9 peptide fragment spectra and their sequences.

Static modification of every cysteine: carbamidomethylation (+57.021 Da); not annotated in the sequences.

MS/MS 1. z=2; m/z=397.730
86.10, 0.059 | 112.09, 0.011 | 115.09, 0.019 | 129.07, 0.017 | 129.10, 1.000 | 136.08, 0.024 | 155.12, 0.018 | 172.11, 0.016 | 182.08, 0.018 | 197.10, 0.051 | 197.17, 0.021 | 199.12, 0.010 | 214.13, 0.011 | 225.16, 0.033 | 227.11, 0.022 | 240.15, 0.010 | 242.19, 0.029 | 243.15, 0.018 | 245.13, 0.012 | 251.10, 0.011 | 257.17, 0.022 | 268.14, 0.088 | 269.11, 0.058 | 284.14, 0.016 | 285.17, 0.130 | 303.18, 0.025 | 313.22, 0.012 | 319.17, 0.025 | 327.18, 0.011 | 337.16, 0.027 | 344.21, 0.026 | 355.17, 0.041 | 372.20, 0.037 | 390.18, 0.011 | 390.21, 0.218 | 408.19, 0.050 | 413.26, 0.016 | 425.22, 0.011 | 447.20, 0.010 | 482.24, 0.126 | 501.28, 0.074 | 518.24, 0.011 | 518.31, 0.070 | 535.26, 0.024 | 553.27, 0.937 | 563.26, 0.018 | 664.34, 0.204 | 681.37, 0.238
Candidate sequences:
- LKAGRSY	secure
Source protein: Large ribosomal subunit protein uL2 (rpl-8, Q9XVF7) | Residues whose order the peaks leave open: none
Ions assigned:
86.10  Imm-L/I
112.09  Imm-R-NH3
129.07  internal AG
136.08  Imm-Y
182.08  y1
214.13  internal GR
225.16  b2-NH3
242.19  b2
251.10  y2-H2O
269.11  y2
285.17  internal AGR
313.22  b3
372.20  internal AGRS
408.19  y3-NH3
413.26  internal KAGR
425.22  y3
482.24  y4
535.26  y5-H2O
553.27  y5
664.34  y6-NH3
681.37  y6

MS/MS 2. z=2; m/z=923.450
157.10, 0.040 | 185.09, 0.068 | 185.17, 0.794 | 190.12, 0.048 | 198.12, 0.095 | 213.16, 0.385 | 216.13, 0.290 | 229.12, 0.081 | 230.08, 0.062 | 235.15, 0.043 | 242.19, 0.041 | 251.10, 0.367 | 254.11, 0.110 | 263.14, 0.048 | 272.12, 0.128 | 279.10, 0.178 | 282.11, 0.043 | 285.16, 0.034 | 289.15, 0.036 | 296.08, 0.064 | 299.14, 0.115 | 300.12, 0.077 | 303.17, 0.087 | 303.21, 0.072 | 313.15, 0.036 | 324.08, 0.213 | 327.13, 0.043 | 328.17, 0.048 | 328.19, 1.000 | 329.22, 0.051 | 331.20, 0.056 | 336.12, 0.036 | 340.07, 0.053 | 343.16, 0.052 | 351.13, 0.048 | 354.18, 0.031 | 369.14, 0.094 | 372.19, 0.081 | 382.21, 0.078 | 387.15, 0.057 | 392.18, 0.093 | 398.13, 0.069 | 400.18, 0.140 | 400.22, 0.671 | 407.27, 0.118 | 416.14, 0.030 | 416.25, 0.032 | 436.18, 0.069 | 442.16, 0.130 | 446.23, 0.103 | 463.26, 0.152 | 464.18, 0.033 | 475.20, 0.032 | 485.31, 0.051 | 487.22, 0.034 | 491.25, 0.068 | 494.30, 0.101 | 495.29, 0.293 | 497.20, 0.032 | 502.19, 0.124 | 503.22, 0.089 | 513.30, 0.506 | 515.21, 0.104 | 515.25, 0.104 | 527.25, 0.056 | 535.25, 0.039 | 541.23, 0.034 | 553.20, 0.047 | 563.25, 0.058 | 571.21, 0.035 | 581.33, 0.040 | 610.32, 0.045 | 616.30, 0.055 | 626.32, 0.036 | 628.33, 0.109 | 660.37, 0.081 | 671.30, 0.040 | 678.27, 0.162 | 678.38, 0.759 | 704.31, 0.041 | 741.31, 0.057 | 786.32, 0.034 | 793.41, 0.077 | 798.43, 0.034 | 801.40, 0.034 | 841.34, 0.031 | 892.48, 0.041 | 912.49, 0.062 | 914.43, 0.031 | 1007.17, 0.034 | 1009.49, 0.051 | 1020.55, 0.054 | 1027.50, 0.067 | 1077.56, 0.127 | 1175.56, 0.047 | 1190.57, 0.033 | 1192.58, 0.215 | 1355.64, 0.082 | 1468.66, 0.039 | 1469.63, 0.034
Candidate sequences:
- VIDYYDGGAVDPSSKLF	secure
Source protein: Probable holocytochrome-c-type synthase (cchl-1, P53703) | Residues whose order the peaks leave open: V1-I2, G8-A9, K15-F17
Ions assigned:
185.17  a2
213.16  b2
230.08  internal DGG
254.11  internal PSS-H2O
272.12  internal PSS
282.11  internal DPS-H2O
285.16  internal GGAV
300.12  internal DPS
303.17  internal SSK
328.19  b3
329.22  internal SKL
336.12  internal YDG
343.16  internal GAVD
387.15  internal DPSS
392.18  internal IDY
400.22  internal PSSK
407.27  y3
416.25  internal SSKL
442.16  internal DYY
463.26  a4
491.25  b4
494.30  y4
513.30  internal PSSKL
581.33  y5
660.37  y6-H2O
678.38  y6
793.41  y7
892.48  y8
1020.55  y10
1077.56  y11
1175.56  y12-NH3
1192.58  y12
1355.64  y13

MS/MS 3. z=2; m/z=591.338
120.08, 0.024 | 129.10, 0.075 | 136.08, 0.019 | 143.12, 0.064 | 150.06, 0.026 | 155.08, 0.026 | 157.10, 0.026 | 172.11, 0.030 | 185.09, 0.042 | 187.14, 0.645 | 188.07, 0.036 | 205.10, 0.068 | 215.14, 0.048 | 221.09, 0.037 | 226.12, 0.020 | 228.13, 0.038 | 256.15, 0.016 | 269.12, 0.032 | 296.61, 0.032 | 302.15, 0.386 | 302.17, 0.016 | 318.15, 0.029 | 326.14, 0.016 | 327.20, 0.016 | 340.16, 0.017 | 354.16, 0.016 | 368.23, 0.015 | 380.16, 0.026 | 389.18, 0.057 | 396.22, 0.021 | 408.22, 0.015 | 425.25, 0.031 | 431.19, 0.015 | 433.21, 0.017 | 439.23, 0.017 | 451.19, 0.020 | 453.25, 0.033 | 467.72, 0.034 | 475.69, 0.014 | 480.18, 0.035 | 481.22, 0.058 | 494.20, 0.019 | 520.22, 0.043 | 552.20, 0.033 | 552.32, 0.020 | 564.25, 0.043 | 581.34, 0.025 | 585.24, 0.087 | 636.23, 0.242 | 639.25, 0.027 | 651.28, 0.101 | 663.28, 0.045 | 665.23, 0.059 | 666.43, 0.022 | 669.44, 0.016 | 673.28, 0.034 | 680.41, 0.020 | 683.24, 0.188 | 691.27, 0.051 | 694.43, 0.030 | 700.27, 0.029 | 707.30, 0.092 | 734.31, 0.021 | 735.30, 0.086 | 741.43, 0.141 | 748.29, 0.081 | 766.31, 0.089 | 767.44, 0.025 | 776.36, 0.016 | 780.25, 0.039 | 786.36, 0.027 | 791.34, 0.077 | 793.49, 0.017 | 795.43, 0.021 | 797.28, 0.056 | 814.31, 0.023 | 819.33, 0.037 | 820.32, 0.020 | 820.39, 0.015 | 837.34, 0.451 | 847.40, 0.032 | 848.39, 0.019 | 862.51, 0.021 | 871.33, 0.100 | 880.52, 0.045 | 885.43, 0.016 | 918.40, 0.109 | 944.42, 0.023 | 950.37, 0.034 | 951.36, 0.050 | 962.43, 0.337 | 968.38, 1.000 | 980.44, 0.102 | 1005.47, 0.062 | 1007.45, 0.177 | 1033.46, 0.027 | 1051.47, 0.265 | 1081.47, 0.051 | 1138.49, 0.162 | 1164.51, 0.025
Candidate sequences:
- IKGPQGIVSPW	probable
Source protein: Inorganic pyrophosphatase 1 (pyp-1, Q18680) | Residues whose order the peaks leave open: I1-G6
Ions assigned:
205.10  y1
302.15  y2
389.18  y3
581.34  b6
666.43  a7
694.43  b7
793.49  b8
862.51  b9-H2O
880.52  b9

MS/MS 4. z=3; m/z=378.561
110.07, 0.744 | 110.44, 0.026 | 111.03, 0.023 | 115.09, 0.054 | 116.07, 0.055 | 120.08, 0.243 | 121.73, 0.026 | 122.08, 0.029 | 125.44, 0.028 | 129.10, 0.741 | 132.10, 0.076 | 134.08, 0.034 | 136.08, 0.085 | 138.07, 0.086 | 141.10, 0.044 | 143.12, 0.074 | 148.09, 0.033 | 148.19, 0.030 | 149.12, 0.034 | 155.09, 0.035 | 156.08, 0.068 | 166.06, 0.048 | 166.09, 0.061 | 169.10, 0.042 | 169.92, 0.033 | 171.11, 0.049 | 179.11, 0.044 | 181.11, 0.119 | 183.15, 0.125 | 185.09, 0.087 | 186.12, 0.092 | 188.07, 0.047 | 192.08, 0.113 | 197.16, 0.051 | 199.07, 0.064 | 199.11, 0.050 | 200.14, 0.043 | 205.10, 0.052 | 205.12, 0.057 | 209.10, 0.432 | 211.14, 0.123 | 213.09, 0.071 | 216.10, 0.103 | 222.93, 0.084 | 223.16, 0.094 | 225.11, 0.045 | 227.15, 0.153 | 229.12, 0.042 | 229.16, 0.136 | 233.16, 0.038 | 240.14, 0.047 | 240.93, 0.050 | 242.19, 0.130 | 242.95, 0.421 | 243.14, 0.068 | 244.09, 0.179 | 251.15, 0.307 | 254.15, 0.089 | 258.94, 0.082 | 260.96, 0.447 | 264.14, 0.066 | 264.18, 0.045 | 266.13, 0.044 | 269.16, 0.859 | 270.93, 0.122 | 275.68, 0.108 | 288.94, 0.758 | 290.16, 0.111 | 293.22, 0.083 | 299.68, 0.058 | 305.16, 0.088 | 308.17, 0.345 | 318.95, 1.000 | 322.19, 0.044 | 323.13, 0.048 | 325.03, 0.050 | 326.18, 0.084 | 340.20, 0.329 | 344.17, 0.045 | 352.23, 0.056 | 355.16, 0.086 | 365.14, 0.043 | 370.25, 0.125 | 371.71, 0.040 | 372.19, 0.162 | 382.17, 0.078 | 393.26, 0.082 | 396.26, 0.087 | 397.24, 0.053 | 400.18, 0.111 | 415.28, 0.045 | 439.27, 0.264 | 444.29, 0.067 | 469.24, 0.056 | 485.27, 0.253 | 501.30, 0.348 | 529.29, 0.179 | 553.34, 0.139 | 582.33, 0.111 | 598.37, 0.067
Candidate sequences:
- LKQDPLVAHL	secure
Source protein: Malate dehydrogenase, mitochondrial (mdh-2, O02640) | Residues whose order the peaks leave open: L1-K2
Ions assigned:
110.07  Imm-H
132.10  y1
242.19  b2
243.14  b4²⁺
251.15  y2-H2O
269.16  y2
308.17  internal VAH
322.19  y3-H2O
340.20  y3
352.23  b3-H2O
370.25  b3
372.19  internal KQD
439.27  y4
469.24  internal KQDP
485.27  b4
582.33  b5

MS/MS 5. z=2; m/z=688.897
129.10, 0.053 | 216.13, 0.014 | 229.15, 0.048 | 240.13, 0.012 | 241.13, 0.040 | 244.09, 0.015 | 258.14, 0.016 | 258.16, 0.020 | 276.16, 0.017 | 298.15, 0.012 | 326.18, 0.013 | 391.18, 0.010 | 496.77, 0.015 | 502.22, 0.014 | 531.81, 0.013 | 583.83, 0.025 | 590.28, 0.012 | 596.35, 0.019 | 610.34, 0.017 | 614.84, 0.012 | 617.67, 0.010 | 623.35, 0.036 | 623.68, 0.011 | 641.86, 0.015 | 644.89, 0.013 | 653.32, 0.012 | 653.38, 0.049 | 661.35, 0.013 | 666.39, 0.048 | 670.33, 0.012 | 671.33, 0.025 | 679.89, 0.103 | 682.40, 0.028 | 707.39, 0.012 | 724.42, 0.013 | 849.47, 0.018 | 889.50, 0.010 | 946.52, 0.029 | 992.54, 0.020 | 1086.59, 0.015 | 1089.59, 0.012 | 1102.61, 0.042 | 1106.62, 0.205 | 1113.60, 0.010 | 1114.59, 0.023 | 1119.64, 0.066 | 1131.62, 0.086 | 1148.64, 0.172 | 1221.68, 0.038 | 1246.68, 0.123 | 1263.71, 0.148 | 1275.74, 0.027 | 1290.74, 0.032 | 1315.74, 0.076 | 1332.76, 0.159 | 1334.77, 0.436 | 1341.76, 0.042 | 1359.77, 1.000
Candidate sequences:
- TRGVGPRGPGGRPL	secure
Source protein: Probable splicing factor, arginine/serine-rich 3 (rsp-3, Q9NEW6) | Residues whose order the peaks leave open: G3-R7, P9-G11
Ions assigned:
229.15  y2
241.13  b2-NH3
258.16  b2
298.15  b3-NH3
496.77  b11²⁺
596.35  y6
614.84  b13-NH3²⁺
623.35  b13²⁺
653.38  y7
679.89  parent-H2O²⁺
707.39  b7-NH3
724.42  b7
889.50  y9-NH3
946.52  y10-NH3
992.54  b11
1102.61  y12-NH3
1119.64  y12
1131.62  b12-NH3
1148.64  b12
1275.74  y13

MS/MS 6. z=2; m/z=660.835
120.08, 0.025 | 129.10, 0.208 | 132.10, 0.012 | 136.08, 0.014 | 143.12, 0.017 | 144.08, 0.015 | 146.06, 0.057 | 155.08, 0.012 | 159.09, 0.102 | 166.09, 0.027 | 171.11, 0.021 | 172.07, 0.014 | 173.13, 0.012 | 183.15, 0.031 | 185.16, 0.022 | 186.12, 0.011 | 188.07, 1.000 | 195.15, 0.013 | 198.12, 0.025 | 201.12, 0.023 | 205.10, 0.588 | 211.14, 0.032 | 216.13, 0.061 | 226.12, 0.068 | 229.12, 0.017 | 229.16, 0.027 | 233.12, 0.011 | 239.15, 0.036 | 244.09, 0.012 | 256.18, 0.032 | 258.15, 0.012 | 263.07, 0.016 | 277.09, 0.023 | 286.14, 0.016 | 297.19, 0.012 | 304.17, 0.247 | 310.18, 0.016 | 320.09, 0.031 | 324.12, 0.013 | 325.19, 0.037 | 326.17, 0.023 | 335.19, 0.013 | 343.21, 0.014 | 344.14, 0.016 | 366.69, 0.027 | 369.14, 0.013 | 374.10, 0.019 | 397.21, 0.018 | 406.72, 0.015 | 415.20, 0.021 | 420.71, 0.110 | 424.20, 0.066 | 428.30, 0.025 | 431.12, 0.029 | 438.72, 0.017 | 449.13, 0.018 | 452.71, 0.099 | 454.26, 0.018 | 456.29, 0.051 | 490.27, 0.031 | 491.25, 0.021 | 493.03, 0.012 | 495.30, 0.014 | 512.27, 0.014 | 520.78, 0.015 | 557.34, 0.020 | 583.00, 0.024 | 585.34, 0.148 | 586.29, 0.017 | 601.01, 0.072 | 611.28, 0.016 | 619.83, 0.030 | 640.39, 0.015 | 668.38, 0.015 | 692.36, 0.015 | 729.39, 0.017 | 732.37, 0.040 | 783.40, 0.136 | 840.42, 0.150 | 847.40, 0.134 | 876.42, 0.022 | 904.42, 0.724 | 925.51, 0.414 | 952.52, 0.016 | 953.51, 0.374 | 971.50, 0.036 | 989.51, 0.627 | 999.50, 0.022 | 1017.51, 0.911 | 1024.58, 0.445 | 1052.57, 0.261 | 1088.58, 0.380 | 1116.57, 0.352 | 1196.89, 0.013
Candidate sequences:
- VRSIEM(ox)DGLVW	secure
Residues whose order the peaks leave open: V1-R2
Ions assigned:
159.09  Imm-W
205.10  y1
239.15  b2-NH3
256.18  b2
286.14  internal DGL
304.17  y2
320.09  internal M(ox)DG
343.21  b3
366.69  b6²⁺
415.20  b7-H2O²⁺
424.20  b7²⁺
428.30  a4
449.13  internal EM(ox)DG
452.71  b8²⁺
456.29  b4
557.34  a5
585.34  b5
668.38  b6-CH4SO
732.37  b6
783.40  b7-CH4SO
840.42  b8-CH4SO
847.40  b7
876.42  a8
904.42  b8
953.51  b9-CH4SO
989.51  a9
999.50  b9-H2O
1017.51  b9
1052.57  b10-CH4SO
1088.58  a10
1116.57  b10

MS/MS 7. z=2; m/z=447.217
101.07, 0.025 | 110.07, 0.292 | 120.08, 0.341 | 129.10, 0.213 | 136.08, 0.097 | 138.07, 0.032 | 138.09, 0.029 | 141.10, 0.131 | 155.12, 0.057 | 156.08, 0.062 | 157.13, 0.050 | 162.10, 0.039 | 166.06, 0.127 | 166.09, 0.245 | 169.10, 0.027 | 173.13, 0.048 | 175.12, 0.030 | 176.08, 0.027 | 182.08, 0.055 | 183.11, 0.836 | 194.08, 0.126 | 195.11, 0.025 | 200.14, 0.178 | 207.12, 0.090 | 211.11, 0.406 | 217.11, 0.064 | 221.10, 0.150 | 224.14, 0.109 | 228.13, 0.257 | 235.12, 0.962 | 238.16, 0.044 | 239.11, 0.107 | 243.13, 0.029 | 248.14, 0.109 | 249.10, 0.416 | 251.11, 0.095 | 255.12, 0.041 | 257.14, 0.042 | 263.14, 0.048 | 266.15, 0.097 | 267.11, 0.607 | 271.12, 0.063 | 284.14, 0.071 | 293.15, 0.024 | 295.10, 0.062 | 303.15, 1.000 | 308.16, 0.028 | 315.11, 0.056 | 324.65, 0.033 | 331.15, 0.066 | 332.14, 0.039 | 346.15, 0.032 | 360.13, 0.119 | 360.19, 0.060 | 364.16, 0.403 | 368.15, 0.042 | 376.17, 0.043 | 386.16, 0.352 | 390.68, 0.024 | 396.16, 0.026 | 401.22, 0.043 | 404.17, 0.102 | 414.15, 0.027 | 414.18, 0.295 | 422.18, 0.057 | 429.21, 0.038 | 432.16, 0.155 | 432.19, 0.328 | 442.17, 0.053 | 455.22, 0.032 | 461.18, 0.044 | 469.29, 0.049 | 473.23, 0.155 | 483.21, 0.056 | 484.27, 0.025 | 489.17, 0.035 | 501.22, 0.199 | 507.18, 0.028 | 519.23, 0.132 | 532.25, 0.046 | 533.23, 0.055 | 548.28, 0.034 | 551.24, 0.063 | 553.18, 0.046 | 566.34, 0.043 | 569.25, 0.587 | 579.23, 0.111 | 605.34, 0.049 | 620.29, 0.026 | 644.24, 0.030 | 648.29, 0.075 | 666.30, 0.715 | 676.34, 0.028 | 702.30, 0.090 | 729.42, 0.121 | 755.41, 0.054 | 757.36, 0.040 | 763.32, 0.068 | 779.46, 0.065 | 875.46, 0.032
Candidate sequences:
- LNPHEHF	secure
Source protein: ATP synthase subunit e, mitochondrial (CELE_F44E5.1, Q9XU97) | Residues whose order the peaks leave open: none
Ions assigned:
110.07  Imm-H
120.08  Imm-F
166.09  y1
200.14  a2
211.11  b2-NH3
228.13  b2
303.15  y2
308.16  b3-NH3
324.65  y5-H2O²⁺
346.15  internal PHE-H2O
364.16  internal PHE
386.16  internal HEH-H2O
390.68  y6²⁺
404.17  internal HEH
414.18  y3-H2O
432.19  y3
501.22  internal PHEH
551.24  y4-H2O
569.25  y4
648.29  y5-H2O
666.30  y5
763.32  y6-NH3

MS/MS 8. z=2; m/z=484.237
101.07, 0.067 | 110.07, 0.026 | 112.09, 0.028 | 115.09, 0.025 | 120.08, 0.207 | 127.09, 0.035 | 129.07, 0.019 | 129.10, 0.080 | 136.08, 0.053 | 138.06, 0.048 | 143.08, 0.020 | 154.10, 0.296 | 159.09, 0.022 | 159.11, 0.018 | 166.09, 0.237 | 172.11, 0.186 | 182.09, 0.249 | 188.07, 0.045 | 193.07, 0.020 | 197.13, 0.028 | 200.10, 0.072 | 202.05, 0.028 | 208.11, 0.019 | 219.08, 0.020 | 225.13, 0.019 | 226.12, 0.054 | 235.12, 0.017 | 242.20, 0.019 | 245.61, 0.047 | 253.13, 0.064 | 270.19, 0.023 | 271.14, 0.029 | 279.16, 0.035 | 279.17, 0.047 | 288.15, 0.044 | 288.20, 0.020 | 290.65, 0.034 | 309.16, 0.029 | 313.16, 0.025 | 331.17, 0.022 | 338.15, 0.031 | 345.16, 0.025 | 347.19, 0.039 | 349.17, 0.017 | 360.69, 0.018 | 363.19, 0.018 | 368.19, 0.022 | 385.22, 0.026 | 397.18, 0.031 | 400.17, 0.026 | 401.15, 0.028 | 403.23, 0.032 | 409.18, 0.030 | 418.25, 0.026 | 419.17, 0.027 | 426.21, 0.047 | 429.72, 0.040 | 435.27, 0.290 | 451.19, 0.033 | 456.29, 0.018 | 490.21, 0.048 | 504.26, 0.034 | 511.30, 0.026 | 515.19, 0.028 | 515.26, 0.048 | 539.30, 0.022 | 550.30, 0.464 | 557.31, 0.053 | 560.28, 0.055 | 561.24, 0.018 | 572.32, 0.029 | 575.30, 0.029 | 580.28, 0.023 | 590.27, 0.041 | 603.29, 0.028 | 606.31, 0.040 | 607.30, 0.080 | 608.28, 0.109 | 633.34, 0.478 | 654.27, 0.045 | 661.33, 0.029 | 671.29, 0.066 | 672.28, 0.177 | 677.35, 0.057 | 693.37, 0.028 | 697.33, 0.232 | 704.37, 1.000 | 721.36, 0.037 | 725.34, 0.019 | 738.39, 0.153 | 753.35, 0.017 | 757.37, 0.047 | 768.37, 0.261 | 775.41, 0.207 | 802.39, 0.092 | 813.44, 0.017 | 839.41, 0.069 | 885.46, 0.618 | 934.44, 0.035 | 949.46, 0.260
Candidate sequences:
- QAAM(ox)DRLF	secure
Source protein: Transaldolase (tald-1, Q966C7) | Residues whose order the peaks leave open: none
Ions assigned:
101.07  a1
112.09  Imm-R-NH3
120.08  Imm-F
166.09  y1
172.11  a2
182.09  b2-H2O
200.10  b2
253.13  b3-H2O
271.14  b3
279.17  y2
345.16  b6²⁺
349.17  y5²⁺
385.22  internal DRL
400.17  b4-H2O
401.15  b4-NH3
418.25  y3-NH3
419.17  internal M(ox)DR
435.27  y3
490.21  internal AM(ox)DR
515.19  b5-H2O
550.30  y4
633.34  y5-CH4SO
671.29  b6-H2O
672.28  b6-NH3
697.33  y5
704.37  y6-CH4SO
738.39  b7-CH4SO
768.37  y6
775.41  y7-CH4SO
802.39  b7
839.41  y7

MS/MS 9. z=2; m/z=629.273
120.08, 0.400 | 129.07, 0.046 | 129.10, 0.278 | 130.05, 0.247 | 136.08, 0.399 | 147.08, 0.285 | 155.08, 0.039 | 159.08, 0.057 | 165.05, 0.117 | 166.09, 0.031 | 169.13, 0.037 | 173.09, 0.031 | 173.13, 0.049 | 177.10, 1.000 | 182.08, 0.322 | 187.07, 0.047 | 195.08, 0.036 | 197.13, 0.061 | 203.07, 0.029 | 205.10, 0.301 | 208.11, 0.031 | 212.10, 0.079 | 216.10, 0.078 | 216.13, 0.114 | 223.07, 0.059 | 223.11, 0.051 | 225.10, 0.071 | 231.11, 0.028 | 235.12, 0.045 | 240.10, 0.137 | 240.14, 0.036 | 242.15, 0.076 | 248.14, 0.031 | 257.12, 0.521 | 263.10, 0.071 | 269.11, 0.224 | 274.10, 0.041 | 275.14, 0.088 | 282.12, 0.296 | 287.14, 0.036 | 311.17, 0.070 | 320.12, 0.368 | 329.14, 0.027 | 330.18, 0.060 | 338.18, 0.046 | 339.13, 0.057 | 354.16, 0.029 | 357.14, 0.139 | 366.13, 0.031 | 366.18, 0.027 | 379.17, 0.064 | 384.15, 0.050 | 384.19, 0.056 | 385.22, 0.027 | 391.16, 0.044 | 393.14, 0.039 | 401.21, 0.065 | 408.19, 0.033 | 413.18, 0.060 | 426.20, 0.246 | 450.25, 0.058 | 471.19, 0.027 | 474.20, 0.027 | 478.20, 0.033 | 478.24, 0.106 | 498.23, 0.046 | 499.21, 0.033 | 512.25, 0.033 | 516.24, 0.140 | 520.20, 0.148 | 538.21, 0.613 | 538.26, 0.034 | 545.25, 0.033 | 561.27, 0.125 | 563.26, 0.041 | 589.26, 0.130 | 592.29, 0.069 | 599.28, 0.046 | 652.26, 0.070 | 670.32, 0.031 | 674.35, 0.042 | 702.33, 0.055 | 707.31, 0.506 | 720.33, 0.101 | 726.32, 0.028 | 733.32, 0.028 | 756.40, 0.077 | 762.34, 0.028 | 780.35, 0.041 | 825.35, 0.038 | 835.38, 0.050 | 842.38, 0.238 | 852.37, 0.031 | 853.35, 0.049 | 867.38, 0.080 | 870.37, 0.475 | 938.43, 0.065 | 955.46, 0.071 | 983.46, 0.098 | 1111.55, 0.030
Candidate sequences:
- GFDASKNPGDSY	secure
Source protein: LEM protein 2 (lem-2, Q9XTB5) | Residues whose order the peaks leave open: G1-F2, P8-D10
Ions assigned:
120.08  Imm-F
136.08  Imm-Y
177.10  a2
182.08  y1
205.10  b2
269.11  y2
274.10  internal DAS
320.12  b3
330.18  internal SKN
357.14  internal PGDS
366.13  y3-H2O
384.15  internal NPGD
391.16  b4
401.21  internal ASKN
520.20  y5-H2O
538.21  y5
589.26  b6-NH3
652.26  y6
720.33  b7
762.34  y7-H2O
780.35  y7
867.38  y8
938.43  y9

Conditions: Sample source (organism): Caenorhabditis elegans. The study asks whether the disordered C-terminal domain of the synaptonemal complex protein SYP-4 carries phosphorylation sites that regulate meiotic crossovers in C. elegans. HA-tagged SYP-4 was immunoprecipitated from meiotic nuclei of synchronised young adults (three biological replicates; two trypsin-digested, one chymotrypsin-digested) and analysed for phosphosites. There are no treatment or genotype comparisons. Proteins were cut into peptides with chymotrypsin.